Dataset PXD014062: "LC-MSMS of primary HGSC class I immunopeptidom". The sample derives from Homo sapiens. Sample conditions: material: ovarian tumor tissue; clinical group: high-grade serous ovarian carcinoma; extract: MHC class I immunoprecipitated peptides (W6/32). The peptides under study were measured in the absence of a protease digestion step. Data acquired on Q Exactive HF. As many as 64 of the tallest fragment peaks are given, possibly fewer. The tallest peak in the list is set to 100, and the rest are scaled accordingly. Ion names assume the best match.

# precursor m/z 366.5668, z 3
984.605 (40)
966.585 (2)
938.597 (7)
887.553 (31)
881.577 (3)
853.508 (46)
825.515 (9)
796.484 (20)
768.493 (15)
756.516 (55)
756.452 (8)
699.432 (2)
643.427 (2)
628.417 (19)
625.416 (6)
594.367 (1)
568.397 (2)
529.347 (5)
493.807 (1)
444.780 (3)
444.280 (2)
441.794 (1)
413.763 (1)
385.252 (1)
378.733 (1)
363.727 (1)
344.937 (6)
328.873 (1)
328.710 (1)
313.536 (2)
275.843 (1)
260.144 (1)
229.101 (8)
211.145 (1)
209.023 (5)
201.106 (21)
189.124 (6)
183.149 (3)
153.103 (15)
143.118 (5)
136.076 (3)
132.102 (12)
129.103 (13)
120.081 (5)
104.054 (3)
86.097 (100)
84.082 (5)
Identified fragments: 132.10 y1; 189.12 y2; 529.35 y5; 628.42 y6; 756.52 y7; 887.55 y8; 444.28 y8++; 984.61 y9; 328.87 y9+++; 211.15 b2; 796.48 b7; 183.15 a2; 768.49 a7; 201.11 int PM-CO; 229.10 int PM; 260.14 int MK; 84.08 immonium K-NH3; 86.10 immonium L/I; 104.05 immonium M
Putative peptide: LPMKVRALGL (very strong)
Modifications: none; Theoretical neutral mass: 1096.6791 Da; Precursor mass error: -0.5 ppm; Matched intensity: 69%; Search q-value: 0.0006; Measured neutral mass: 1096.679 Da; Order not fixed by the main ion series: R6-A7